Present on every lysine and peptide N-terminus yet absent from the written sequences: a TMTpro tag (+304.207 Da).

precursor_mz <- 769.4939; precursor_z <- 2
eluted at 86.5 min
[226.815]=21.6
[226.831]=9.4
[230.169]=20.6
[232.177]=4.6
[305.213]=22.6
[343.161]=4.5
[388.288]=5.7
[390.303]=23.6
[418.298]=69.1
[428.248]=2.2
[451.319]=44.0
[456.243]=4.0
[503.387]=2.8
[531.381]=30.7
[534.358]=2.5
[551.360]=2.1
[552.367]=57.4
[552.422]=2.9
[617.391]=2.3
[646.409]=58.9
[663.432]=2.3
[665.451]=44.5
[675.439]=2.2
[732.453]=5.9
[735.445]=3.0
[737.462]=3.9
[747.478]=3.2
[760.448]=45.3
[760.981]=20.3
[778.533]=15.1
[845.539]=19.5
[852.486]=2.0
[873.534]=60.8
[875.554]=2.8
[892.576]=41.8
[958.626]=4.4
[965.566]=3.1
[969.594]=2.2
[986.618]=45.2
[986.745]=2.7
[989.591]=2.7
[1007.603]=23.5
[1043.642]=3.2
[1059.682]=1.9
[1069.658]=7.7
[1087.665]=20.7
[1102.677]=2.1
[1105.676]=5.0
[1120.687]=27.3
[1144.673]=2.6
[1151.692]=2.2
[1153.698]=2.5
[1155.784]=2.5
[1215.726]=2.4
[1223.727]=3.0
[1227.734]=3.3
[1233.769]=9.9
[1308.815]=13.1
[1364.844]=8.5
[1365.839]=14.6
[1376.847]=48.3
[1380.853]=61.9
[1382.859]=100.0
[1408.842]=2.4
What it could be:
1. LLDNLLTK, confident
Calculated mass: 1536.9736 Da; Mass error: -0.2 ppm; Bonds covered: 7 of 7; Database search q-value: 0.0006; Order taken from the database: none
Ions assigned:
451.319 y1
552.367 y2
665.451 y3
778.533 y4
892.576 y5
1007.603 y6
1120.687 y7
418.298 b1
531.381 b2
646.409 b3
760.448 b4
873.534 b5
986.618 b6
1087.665 b7
534.358 y2-18
875.554 y5-17
989.591 y6-18
1102.677 y7-18
969.594 b6-17
1069.658 b7-18
390.303 a1
503.387 a2
732.453 a4
845.539 a5
958.626 a6
760.981 precursor-17(2+)
343.161 internal LDN
456.243 internal LDNL
305.213 intact tag

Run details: Protease for the digest: trypsin. Spectra from Orbitrap Fusion Lumos.